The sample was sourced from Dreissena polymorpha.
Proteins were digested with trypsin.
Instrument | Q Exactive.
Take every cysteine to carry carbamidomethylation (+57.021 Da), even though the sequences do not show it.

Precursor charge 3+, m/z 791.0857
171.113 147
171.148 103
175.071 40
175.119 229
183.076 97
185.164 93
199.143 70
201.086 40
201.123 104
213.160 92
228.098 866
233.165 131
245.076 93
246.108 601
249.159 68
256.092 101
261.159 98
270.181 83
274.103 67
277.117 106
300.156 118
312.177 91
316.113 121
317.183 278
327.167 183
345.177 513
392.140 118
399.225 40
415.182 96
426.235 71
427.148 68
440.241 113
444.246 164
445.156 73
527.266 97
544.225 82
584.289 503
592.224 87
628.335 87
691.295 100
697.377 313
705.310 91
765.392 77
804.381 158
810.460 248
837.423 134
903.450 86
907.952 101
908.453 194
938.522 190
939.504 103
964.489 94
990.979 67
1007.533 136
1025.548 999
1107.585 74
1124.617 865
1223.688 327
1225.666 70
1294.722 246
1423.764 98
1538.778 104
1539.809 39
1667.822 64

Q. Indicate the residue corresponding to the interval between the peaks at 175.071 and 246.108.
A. Delta = 71.037; match: alanine (A) (residue mass 71.037).

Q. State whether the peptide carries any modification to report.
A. No, none to report.

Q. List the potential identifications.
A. SSAVVLFEDEAVVSQLLGSQHR - fairly confident, 90%

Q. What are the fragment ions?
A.
int(AV) 171.113
int(VV-CO) 171.148
b2 175.071
y1 175.119
int(EA-H2O) 183.076
int(VL-CO) 185.164
int(VV) 199.143
int(EA) 201.086
int(VL) 213.160
b3-H2O 228.098
int(LF-CO) 233.165
int(ED) 245.076
b3 246.108
int(LF) 261.159
int(AVV) 270.181
int(FE) 277.117
int(EAV) 300.156
y2 312.177
int(DEA) 316.113
a4 317.183
b4-H2O 327.167
b4 345.177
int(EAVV) 399.225
int(DEAV) 415.182
b5-H2O 426.235
y3 440.241
b5 444.246
int(EDEA) 445.156
y4 527.266
y5 584.289
y6 697.377
y7 810.460
y16 2+ 907.952
y16 2+ 13C 908.453
y8 938.522
y17 2+ 964.489
y9-H2O 1007.533
y9 1025.548
y10-NH3 1107.585
y10 1124.617
y11 1223.688
y12 1294.722
y13 1423.764
y14 1538.778
y15 1667.822

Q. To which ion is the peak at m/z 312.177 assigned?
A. The peak at m/z 312.177 is assigned to y2, which represents the last 2 residues (HR), charge 1+.